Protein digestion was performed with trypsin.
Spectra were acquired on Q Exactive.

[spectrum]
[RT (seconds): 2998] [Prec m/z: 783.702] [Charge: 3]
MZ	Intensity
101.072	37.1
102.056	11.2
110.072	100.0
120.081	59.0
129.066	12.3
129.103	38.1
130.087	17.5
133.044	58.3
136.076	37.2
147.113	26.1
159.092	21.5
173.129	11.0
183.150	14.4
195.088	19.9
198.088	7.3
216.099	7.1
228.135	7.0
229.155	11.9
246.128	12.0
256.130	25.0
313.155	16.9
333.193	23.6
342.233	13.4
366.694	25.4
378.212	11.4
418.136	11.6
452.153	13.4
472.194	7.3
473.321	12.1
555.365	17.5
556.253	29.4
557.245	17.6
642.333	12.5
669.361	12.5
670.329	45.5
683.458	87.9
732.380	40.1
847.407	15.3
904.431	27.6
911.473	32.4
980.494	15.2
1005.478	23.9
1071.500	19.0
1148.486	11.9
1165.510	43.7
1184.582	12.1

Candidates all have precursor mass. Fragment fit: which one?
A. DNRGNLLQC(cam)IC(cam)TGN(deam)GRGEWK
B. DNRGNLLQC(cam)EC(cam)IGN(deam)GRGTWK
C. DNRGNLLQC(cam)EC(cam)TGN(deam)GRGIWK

Select A (DNRGNLLQC(cam)IC(cam)TGN(deam)GRGEWK).

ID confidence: firm, 99%
Assignments:
101.072 imm Q
102.056 imm E
129.103 y1-H2O
130.087 y1-NH3
133.044 imm C(cam)
147.113 y1
159.092 imm W
333.193 y2
366.694 y6 2+
557.245 b5
642.333 a6
670.329 b6
732.380 y6
847.407 y7
904.431 y8
911.473 b8
1005.478 y9
1071.500 b9
1148.486 y10-NH3
1165.510 y10
1184.582 b10